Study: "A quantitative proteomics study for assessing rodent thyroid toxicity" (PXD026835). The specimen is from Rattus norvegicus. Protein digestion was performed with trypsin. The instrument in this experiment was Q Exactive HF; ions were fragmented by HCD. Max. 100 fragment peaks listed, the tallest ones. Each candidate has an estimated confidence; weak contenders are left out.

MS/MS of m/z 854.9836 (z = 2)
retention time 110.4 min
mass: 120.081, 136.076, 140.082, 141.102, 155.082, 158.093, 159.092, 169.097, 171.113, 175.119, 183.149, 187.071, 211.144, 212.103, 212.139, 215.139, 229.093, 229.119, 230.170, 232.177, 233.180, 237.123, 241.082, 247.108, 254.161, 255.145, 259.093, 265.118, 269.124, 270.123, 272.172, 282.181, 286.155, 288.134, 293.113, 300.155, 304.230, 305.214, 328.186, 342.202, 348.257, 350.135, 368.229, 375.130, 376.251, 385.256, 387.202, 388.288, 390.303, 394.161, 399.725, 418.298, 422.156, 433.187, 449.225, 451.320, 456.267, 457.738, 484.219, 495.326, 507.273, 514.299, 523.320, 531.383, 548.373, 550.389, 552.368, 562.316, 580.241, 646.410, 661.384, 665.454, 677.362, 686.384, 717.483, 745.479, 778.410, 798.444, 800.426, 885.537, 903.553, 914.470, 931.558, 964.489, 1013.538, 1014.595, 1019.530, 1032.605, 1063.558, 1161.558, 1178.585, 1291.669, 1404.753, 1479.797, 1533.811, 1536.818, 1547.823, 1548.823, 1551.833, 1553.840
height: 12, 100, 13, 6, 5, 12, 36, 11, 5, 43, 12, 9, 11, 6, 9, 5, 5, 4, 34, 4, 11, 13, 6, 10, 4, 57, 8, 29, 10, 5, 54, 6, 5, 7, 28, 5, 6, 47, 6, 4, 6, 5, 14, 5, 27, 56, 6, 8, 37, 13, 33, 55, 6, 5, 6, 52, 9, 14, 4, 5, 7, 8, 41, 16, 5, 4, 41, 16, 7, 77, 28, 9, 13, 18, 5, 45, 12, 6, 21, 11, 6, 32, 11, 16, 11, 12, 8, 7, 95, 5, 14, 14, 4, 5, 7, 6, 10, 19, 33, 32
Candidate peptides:
* [+304.2071]-LLDVWTYELPR - very high, 99%
Molecular formula: C75[13C]7H126N16[15N]2O21; Precursor error: +0.4 ppm; Share of listed intensity explained: 58%; Cleavages seen: 10 of 10; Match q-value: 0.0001; Residues the ladder does not order: none
Peak labels: imm Y 136.076, y_1-NH3 158.093, imm W 159.092, y_1 175.119, internal LP-CO 183.149, internal LP 211.144, internal LD 229.119, internal TY-CO 237.123, internal TY-H2O 247.108, y_2-H2O 254.161, y_2-NH3 255.145, internal TY 265.118, internal WT-H2O 270.123, y_2 272.172, internal VW 286.155, internal WT 288.134, internal YE 293.113, intact tag 305.214, internal LDV 328.186, y_3-NH3 368.229, y_3 385.256, internal VWT 387.202, a_1 390.303, internal TYE 394.161, b_1 418.298, y_4 514.299, b_2 531.383, internal WTYE 580.241, b_3 646.410, y_5 677.362, a_4 717.483, b_4 745.479, y_6 778.410, b_5 931.558, y_7 964.489, b_6-H2O 1014.595, b_6 1032.605, y_8 1063.558, y_9-NH3 1161.558, y_9 1178.585, y_10 1291.669